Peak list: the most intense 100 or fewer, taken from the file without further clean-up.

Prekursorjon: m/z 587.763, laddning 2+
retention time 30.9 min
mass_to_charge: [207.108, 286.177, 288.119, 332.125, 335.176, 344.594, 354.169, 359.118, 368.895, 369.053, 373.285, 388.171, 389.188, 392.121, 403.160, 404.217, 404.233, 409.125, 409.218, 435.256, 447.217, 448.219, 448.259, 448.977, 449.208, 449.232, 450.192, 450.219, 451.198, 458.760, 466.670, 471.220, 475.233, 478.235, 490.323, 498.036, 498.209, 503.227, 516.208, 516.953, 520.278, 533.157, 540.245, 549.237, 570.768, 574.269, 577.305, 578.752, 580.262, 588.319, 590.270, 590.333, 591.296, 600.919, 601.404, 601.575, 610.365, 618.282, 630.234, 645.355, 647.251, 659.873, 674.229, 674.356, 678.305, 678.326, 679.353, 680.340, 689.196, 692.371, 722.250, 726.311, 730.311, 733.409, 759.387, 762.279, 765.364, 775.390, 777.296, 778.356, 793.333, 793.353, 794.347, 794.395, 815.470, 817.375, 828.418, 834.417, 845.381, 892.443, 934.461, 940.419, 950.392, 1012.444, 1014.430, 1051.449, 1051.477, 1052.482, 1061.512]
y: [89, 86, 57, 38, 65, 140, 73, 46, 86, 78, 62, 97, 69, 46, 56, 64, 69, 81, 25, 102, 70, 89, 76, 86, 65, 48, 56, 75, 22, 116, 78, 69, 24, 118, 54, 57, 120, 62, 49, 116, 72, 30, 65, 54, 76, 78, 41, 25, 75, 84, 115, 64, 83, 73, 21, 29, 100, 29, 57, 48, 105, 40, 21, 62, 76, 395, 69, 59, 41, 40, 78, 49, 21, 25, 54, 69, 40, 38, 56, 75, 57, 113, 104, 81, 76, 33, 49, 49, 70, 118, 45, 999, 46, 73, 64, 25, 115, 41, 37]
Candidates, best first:
#1 SFFDSAANGMK (99%)
Modified residues: none; Chemical formula: C51H75N13O17S; Calculated mass: 1173.5125 Da; Matched intensity: 25%; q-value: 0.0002; Source protein: Lipoprotein, Bmp family (BruAb2_0010, Q57A71); Observed mass: 1173.511 Da
Peaks accounted for:
- y(3), 335.176
- y(6), 591.296
- y(7), 678.326
- y(8), 793.353
- y(9), 940.419
- b(7), 726.311
- y(5)-NH3, 503.227
- y(6)-NH3, 574.269
- y(8)-H2O^2+, 388.171

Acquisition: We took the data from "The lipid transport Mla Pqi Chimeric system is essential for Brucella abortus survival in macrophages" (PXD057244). Derived from Brucella abortus. The sample: material: cell lysate; extract: Strep-tag affinity pull-down of MpcA (MagStrep XT beads). The proteins underwent trypsin digestion. The data come from timsTOF Pro.